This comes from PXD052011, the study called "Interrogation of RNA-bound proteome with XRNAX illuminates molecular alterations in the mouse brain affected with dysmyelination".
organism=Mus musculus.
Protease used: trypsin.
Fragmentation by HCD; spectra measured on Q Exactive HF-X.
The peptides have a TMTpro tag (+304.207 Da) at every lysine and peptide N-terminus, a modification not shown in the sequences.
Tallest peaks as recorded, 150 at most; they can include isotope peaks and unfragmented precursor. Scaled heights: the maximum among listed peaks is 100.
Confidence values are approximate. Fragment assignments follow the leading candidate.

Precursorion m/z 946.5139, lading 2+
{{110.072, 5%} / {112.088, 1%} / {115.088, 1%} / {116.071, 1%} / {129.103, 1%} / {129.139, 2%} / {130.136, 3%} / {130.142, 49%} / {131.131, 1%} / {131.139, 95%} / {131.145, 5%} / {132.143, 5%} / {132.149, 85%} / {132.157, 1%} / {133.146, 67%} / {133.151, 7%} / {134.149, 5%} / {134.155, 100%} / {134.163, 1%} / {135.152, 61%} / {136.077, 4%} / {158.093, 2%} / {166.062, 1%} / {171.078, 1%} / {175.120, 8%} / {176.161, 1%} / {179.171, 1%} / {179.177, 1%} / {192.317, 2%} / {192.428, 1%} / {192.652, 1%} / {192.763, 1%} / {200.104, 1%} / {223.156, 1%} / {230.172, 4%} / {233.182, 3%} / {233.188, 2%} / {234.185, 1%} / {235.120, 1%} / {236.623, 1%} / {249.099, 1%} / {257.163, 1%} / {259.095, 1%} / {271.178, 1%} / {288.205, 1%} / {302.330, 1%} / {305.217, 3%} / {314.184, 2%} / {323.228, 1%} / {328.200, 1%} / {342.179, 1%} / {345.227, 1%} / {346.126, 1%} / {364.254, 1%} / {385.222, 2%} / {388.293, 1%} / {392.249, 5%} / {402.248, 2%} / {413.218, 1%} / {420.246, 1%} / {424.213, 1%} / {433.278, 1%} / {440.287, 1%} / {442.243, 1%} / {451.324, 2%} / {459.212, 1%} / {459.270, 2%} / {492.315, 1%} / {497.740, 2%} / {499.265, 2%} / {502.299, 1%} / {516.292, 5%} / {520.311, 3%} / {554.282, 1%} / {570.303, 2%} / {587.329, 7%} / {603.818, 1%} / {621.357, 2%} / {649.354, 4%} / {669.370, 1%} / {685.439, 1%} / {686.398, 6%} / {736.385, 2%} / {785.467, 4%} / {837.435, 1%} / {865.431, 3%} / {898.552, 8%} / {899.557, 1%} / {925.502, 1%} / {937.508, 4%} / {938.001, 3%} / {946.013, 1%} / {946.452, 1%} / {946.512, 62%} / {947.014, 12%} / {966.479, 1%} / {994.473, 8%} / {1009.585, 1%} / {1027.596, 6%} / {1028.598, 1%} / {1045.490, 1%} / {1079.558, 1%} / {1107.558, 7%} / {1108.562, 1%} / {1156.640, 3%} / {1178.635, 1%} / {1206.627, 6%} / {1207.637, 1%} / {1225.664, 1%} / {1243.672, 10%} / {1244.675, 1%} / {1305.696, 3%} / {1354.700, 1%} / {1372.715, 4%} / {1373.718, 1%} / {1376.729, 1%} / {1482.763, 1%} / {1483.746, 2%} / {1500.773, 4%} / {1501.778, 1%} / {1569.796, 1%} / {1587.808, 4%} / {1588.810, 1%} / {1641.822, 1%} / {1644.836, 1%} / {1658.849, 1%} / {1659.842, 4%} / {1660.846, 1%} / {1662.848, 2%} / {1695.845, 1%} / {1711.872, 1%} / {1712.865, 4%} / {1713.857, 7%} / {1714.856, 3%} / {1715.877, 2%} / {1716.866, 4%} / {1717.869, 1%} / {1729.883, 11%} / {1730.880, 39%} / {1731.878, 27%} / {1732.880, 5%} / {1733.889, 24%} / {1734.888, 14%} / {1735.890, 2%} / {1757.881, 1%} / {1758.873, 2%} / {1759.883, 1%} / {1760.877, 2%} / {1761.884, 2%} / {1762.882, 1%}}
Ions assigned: 175.12: y1 +R, 288.21: y2 +L, 345.23: y3 +G, 402.25: y4 +G, 459.27: y5 +G, 516.29: y6 +G, 587.33: y7 +A, 686.40: y8 +V, 785.47: y9 +V, 898.55: y10 +L, 1027.60: y11 +E, 1156.64: y12 +E, 1243.67: y13 +S, 1372.72: y14 +E, 1500.77: y15 +Q, 392.25: b1 +S, 520.31: b2 +Q, 649.35: b3 +E, 736.39: b4 +S, 865.43: b5 +E, 994.47: b6 +E, 1107.56: b7 +L, 1206.63: b8 +V, 1305.70: b9 +V, 1376.73: b10 +A, 158.09: y1-NH3, 271.18: y2-NH3, 328.20: y3-NH3, 385.22: y4-NH3, 442.24: y5-NH3, 499.27: y6-NH3, 570.30: y7-NH3, 669.37: y8-NH3, 1009.59: y11-H2O, 1225.66: y13-H2O, 1354.70: y14-H2O, 1482.76: y15-H2O, 1483.75: y15-NH3, 502.30: b2-H2O, 364.25: a1, 492.32: a2, 621.36: a3, 837.44: a5, 966.48: a6, 1079.56: a7, 1178.64: a8, 937.51: prec-H2O²⁺, 946.51: prec²⁺, 259.10: EE internal, 346.13: ESE internal, 459.21: SEEL internal, 112.09: immonium R-NH3, 305.22: cleaved tag, 129.14: reporter, 130.14: reporter, 130.14: reporter, 131.13: reporter, 131.14: reporter, 131.15: reporter, 132.14: reporter, 132.15: reporter, 133.15: reporter, 133.15: reporter, 134.15: reporter, 134.16: reporter, 135.15: reporter, 899.56: y10 13C, 938.00: prec-H2O²⁺ 13C, 947.01: prec²⁺ 13C, 1028.60: y11 13C, 1108.56: b7 13C, 1207.64: b8 13C, 1244.68: y13 13C, 1373.72: y14 13C, 1501.78: y15 13C
Best candidate: SQESEELVVAGGGGLR
Est. probability: 99%
Mods: only the fixed ones
Calculated mass: 1890.9972 Da
Precursor mass error: +8.5 ppm
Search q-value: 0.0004
Protein: Protein piccolo (Pclo, Q9QYX7)
Taxon: Mus musculus